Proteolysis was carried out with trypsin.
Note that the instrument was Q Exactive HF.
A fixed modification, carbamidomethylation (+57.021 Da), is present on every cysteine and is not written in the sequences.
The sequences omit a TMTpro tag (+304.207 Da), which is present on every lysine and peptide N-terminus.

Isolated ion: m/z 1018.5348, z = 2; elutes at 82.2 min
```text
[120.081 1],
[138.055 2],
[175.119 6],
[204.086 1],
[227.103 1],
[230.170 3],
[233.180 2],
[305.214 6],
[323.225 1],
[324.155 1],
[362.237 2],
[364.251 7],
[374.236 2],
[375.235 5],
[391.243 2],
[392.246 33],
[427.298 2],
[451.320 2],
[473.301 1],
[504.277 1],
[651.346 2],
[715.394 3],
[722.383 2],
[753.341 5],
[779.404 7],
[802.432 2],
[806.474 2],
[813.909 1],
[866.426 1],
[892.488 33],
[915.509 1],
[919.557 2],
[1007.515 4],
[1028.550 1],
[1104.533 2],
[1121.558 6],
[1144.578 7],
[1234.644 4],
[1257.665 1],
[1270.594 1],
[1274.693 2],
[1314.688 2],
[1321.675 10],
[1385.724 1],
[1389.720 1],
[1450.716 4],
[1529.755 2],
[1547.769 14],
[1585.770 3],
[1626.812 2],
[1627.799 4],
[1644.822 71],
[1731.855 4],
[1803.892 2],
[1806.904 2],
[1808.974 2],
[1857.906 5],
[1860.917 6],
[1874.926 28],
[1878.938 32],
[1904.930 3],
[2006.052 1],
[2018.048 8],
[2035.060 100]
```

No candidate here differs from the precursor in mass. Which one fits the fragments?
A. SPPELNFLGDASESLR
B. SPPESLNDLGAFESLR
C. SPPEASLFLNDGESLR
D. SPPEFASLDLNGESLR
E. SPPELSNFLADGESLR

SPPESLNDLGAFESLR, listed as B.

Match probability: 99%
Interpreted peaks: y1 at 175.119; y3 at 375.235; y4 at 504.277; y5 at 651.346; y6 at 722.383; y7 at 779.404; y8 at 892.488; y9 at 1007.515; y10 at 1121.558; y11 at 1234.644; y12 at 1321.675; y13 at 1450.716; y14 at 1547.769; y15 at 1644.822; b1 at 392.246; b4 at 715.394; b5 at 802.432; b6 at 915.509; b8 at 1144.578; b9 at 1257.665; b10 at 1314.688; b11 at 1385.724; y10-NH3 at 1104.533; y14-H2O at 1529.755; y15-H2O at 1626.812; y15-NH3 at 1627.799; y15-H2O^2 at 813.909; a1 at 364.251; internal-PE at 227.103; internal-PPE at 324.155; imm. F at 120.081; intact tag at 305.214